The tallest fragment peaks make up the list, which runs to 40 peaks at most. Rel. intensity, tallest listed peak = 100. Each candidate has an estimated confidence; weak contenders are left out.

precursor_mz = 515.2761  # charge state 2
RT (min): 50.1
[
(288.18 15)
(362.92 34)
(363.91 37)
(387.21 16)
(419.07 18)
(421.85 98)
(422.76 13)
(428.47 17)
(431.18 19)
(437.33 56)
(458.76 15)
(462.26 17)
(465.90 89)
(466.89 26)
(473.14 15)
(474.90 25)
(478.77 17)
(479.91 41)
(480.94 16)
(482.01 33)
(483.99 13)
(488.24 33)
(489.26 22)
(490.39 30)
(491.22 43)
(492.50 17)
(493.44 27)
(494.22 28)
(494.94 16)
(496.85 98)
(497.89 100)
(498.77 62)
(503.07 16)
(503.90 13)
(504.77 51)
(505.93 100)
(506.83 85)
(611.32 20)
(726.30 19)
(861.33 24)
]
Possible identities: {"VGFDSHVLR": "99%"}
PTMs: none
Elemental formula: C46H72N14O13
Monoisotopic mass: 1028.5403 Da
Precursor error: -2.6 ppm
Share of listed intensity explained: 19%
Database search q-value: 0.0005
Residues the ladder does not order: S5-H6, L8-R9
Fragment ions: 288.18 y_2, 363.91 y_6++, 387.21 y_3, 419.07 b_4, 437.33 y_7++, 465.90 y_8++, 611.32 y_5, 726.30 y_6

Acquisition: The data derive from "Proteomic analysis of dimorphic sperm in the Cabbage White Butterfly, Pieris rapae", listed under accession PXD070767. This sample is of Pieris rapae rapae origin. Conditions of this sample: health: wild-caught adult male. The protein sample was treated with trypsin for digestion. Acquired on Orbitrap Fusion Lumos with CID. Fragment masses are of low resolution, good to about 0.5 m/z.